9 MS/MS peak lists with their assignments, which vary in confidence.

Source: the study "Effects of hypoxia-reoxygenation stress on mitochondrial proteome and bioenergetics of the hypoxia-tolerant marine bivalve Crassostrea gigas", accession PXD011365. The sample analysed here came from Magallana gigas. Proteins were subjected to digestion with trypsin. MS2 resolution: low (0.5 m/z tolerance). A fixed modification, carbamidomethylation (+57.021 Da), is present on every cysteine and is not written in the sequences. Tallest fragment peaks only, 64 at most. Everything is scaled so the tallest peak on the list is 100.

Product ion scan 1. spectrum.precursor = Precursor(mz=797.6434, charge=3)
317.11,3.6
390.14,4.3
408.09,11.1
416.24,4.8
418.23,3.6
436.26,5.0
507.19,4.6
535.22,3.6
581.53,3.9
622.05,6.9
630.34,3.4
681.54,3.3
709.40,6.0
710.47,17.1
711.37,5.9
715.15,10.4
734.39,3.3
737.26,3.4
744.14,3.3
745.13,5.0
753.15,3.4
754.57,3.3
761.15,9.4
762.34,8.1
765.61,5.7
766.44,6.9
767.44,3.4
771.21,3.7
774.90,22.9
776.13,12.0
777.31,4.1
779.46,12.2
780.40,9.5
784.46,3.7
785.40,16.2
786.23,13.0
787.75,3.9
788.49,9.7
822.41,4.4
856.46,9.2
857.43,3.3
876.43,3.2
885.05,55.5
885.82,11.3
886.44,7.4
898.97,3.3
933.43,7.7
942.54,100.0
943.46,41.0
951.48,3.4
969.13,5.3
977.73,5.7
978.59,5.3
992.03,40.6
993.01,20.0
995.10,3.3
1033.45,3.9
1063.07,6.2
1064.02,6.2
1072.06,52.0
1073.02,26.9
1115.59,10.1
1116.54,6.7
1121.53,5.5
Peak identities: -
Candidate: unassigned
Measured neutral mass: 2389.908 Da

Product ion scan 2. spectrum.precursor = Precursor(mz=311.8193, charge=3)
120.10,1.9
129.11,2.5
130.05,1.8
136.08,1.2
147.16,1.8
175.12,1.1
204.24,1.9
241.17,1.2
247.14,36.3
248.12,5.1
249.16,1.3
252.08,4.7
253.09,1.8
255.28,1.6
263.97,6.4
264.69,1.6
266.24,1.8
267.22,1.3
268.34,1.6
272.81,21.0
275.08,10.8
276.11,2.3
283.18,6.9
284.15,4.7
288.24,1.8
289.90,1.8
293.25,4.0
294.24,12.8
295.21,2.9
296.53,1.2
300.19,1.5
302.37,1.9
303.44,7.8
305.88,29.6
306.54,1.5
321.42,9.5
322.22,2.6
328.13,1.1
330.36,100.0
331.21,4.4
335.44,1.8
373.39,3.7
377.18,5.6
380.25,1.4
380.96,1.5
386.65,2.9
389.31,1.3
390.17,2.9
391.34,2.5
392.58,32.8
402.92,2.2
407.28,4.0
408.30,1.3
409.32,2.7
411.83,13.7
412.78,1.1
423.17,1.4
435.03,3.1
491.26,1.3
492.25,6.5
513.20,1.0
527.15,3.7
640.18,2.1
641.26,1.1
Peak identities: -
Candidate: none found
Measured neutral mass: 932.436 Da

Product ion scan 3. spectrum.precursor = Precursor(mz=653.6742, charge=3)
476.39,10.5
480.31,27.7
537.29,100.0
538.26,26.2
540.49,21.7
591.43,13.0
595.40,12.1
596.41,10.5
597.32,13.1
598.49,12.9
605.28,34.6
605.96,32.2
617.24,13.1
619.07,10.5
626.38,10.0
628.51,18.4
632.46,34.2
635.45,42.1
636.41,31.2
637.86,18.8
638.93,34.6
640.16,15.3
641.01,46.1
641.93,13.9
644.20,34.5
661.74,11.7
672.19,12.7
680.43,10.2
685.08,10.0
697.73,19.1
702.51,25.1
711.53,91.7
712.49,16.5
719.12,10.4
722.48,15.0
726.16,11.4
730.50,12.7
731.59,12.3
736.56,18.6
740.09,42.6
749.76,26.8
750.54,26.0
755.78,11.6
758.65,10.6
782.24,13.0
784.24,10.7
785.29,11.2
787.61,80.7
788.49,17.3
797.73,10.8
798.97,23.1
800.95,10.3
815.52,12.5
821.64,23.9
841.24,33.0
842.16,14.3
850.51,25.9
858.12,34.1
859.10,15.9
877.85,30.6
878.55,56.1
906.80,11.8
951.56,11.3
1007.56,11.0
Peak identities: -
Candidate: no confident match
Measured neutral mass: 1958.001 Da

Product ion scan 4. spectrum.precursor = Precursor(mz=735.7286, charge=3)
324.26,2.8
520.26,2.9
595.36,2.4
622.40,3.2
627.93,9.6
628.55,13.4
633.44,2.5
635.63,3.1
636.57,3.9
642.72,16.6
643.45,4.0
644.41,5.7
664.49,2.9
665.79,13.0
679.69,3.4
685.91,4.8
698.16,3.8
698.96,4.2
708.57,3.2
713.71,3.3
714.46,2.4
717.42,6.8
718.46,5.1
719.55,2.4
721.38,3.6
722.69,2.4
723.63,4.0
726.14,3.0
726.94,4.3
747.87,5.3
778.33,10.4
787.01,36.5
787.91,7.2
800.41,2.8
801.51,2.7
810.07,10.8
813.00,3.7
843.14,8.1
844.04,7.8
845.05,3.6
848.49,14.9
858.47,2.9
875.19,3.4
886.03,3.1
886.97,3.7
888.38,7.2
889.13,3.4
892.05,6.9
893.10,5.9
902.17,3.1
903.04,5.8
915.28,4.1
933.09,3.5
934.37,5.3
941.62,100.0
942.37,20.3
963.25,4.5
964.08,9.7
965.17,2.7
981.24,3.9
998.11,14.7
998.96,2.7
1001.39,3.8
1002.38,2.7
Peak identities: y5 (664.49) | y6 +G (721.38) | y7 +H (858.47) | y14²⁺ (787.01) | y15²⁺ +L (843.14) | y17²⁺ +PV (941.62) | y18²⁺ +I (998.11) | b3 +IPI (324.26) | b5 +PV (520.26) | b6 +L (633.44) | y18³⁺ or b13-H2O²⁺ (665.79) | y14-NH3²⁺ or y14-H2O²⁺ (778.33)
Candidate: IPIPVLPGMPMSNHGNYIVR (0.99)
PTMs: none; Matched intensity: 42%; Backbone bonds with an ion: 7 of 19; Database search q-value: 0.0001; Measured neutral mass: 2204.164 Da; Stretches of unproven order: I1-P2, P4-V5, P7-N13, N16-R20

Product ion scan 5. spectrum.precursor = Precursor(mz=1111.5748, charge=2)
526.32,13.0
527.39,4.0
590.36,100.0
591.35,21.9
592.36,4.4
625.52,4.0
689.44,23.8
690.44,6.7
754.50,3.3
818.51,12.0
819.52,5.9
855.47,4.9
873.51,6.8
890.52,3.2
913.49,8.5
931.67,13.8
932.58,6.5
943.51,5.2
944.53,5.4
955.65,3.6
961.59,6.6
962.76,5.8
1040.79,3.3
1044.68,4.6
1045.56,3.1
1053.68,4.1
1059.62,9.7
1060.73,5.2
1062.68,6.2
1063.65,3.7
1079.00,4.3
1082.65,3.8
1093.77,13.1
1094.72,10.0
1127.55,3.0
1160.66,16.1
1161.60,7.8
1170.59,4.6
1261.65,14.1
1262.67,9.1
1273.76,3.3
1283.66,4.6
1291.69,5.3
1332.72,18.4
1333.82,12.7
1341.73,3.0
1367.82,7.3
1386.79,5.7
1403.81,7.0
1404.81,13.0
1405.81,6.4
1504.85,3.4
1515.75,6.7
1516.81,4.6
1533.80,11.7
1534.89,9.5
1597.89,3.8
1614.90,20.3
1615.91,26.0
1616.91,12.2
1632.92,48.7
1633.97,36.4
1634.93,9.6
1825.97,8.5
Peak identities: y5 (590.36) | y6 +V (689.44) | y7 +E (818.51) | y8 +L (931.67) | y9 +Q (1059.62) | y10 +T (1160.66) | y11 +T (1261.65) | y12 +A (1332.72) | y13 +A (1403.81) | y14 +T (1504.85) | b7 (819.52) | b8 +A (890.52) | b9 +A (961.59) | b10 +T (1062.68) | b12 +TQ (1291.69) | b13 +L (1404.81) | b14 +E (1533.80) | b15 +V (1632.92) | y8-H2O (913.49) | b8-NH3 (873.51) | b9-H2O (943.51) | b9-NH3 (944.53) | b10-H2O (1044.68) | b12-H2O (1273.76) | b14-H2O (1515.75) | b15-H2O (1614.90) | b15-NH3 (1615.91) | y5+i (591.35) | y8+i (932.58) | y9+i (1060.73) | b10+i (1063.65) | y10+i (1161.60) | y11+i (1262.67) | y12+i (1333.82) | b13+i (1405.81) | b14+i (1534.89) | b15-NH3+i (1616.91) | b15+i (1633.97)
Candidate: TFILENTAATTQLEVPM(ox)QAK (0.99)
PTMs: oxidation on M17; Matched intensity: 79%; Backbone bonds with an ion: 10 of 19; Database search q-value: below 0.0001; Measured neutral mass: 2221.135 Da; Stretches of unproven order: T1-N6, P16-K20

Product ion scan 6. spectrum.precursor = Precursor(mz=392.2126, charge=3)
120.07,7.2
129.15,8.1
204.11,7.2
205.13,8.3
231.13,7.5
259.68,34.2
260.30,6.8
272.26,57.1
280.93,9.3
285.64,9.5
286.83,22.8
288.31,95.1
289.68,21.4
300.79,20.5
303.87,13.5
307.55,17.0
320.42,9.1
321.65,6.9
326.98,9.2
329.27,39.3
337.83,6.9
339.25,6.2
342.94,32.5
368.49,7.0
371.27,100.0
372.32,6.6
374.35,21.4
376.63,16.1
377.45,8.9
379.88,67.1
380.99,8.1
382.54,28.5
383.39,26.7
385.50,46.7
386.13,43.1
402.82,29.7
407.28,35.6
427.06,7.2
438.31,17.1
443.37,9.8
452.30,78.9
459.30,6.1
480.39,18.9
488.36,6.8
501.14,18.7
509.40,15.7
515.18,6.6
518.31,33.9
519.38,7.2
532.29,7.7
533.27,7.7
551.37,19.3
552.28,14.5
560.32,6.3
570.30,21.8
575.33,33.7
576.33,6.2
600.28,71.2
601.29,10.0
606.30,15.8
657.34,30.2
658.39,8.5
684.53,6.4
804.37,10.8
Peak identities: y2 +PR (272.26) | y3 +V (371.27) | y4 +F (518.31) | y4²⁺ (259.68) | y5 +G (575.33) | y5²⁺ (288.31) | y6²⁺ +V (337.83) | b2²⁺ +KQ (129.15) | b5 +EDV (600.28) | b5²⁺ (300.79) | b6 +G (657.34) | b6²⁺ (329.27) | b7 +F (804.37) | b7²⁺ (402.82) | b8²⁺ +V (452.30) | b8-H2O²⁺ (443.37) | b4 or b9²⁺ (501.14) | immonium F (120.07) | y3+i (372.32) | y4+i (519.38) | y5+i (576.33) | b5+i (601.29) | b6+i (658.39)
Candidate: KQEDVGFVPR (0.99)
PTMs: none; Matched intensity: 52%; Backbone bonds with an ion: 6 of 9; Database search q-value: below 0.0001; Source protein: Protein lap4 (CGI_10025025, K1QIL3); Protein positions: 519-528; Measured neutral mass: 1173.616 Da; Stretches of unproven order: K1-Q2, E3-D4, P9-R10

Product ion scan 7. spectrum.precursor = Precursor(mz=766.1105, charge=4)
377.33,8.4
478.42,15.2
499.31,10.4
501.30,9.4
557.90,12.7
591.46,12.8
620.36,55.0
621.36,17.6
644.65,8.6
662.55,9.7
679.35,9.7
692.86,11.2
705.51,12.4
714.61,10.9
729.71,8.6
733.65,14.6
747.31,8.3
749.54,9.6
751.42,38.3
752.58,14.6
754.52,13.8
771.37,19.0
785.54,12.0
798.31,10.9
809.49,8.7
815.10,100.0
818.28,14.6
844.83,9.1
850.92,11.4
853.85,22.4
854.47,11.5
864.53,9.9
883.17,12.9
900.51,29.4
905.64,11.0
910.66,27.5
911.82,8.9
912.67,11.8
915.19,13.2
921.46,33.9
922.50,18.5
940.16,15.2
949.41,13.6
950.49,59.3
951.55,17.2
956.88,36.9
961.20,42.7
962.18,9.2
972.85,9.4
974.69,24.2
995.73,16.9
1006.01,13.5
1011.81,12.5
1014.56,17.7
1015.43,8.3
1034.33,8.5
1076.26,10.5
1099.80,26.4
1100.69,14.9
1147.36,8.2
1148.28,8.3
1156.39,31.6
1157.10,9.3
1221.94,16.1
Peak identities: y6 (620.36) | y7 +M (751.42) | y8 +L (864.53) | y9 +G (921.46) | y18²⁺ (974.69) | b8 (854.47) | b9²⁺ +F (501.30) | b10²⁺ +I (557.90) | b12²⁺ +NE (679.35) | b16²⁺ (905.64) | b18²⁺ +SM (1014.56) | b20²⁺ +IG (1099.80) | b21²⁺ +L (1156.39) | b22²⁺ +M (1221.94) | y6+i (621.36) | y7+i (752.58) | y9+i (922.50)
Candidate: GVFHGIENFINEASYMSMIGLMPGFGDK (0.90)
PTMs: none; Matched intensity: 31%; Backbone bonds with an ion: 10 of 27; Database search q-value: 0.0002; Measured neutral mass: 3060.413 Da; Stretches of unproven order: G1-N8, N11-E12, A13-M16, S17-M18, P23-K28

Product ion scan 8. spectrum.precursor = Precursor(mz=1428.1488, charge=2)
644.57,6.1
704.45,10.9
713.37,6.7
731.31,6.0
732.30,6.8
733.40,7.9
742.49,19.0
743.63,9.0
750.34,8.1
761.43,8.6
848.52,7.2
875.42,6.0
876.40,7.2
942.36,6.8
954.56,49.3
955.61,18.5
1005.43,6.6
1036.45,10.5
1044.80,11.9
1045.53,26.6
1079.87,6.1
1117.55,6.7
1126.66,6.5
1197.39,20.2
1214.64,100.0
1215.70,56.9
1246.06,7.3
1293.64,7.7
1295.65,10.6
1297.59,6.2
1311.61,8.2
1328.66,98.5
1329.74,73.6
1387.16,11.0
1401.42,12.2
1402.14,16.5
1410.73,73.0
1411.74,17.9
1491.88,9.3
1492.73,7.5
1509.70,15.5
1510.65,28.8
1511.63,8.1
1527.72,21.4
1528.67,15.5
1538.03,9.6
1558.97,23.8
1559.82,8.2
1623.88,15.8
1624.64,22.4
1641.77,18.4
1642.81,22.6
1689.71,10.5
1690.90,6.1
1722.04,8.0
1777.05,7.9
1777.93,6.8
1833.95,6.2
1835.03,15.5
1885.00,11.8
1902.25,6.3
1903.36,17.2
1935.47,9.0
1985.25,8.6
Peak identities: y6 (742.49) | y8 +PD (954.56) | y9 +Y (1117.55) | y10 +P (1214.64) | y11 +N (1328.66) | y13 +MV (1558.97) | y15 +SM (1777.05) | y16 +G (1833.95) | b13 (1297.59) | b15 +MV (1527.72) | b16 +N (1641.77) | y11-NH3 (1311.61) | b7-NH3 (750.34) | b10-NH3 (1005.43) | b15-H2O (1509.70) | b15-NH3 (1510.65) | b16-NH3 (1624.64) | y12-NH3 or b14-H2O (1410.73) | y6+i (743.63) | y8+i (955.61) | y10+i (1215.70) | y11+i (1329.74) | b15-NH3+i (1511.63) | b15+i (1528.67) | y13+i (1559.82) | b16+i (1642.81) | y15+i (1777.93)
Candidate: QTTDSFSPGTGSMMVNPYPDFFTSLK (0.90)
PTMs: none; Matched intensity: 66%; Backbone bonds with an ion: 8 of 25; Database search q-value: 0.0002; Measured neutral mass: 2854.283 Da; Stretches of unproven order: Q1-T10, S12-M13, M14-V15, P19-D20, F21-K26

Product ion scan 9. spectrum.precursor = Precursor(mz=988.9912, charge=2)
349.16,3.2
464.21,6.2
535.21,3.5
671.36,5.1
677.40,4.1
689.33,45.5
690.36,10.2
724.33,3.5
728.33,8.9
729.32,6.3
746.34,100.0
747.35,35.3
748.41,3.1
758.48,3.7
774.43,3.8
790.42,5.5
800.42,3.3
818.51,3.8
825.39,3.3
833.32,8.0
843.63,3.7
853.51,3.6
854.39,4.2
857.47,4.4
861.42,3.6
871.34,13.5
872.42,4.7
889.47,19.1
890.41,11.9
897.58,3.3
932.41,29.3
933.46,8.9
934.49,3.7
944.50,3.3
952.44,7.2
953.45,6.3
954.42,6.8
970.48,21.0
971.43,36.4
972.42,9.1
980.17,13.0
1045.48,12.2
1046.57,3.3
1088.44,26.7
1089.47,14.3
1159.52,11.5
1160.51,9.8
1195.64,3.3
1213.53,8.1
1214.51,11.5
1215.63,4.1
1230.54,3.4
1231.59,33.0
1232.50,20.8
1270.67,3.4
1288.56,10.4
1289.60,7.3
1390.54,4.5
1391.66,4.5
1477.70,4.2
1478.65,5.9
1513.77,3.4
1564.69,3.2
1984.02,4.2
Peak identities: y3 +TTK (349.16) | y4 +D (464.21) | y5 +A (535.21) | y7 +PG (689.33) | y8 +G (746.34) | y9 +W (932.41) | y11 +VG (1088.44) | y12 +A (1159.52) | y13 +A (1230.54) | y14 +C (1390.54) | y15 +S (1477.70) | y16 +S (1564.69) | y17²⁺ +T (833.32) | b8 (818.51) | b9 +A (889.47) | b11 +VG (1045.48) | b12 +W (1231.59) | b13 +G (1288.56) | b16 +PGA (1513.77) | y7-H2O (671.36) | y8-H2O (728.33) | b8-H2O (800.42) | b9-H2O (871.34) | b10-H2O (970.48) | b12-NH3 (1214.51) | b13-H2O (1270.67) | a8 (790.42) | a9 (861.42) | y10-H2O or b10-NH3 (971.43) | b12-H2O or y13-NH3 (1213.53) | prec-H2O²⁺ (980.17) | y7+i (690.36) | b9+i (890.41) | y9+i (933.46) | b11+i (1046.57) | y11+i (1089.47) | y12+i (1160.51) | b12-NH3+i (1215.63) | b12+i (1232.50) | b13+i (1289.60) | y14+i (1391.66)
Candidate: VVLTSSCAAVGWGPGADTTK (0.99)
PTMs: only the fixed ones; Matched intensity: 80%; Backbone bonds with an ion: 13 of 19; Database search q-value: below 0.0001; Measured neutral mass: 1975.968 Da; Stretches of unproven order: V1-L3, V10-G11, P14-G15, T18-K20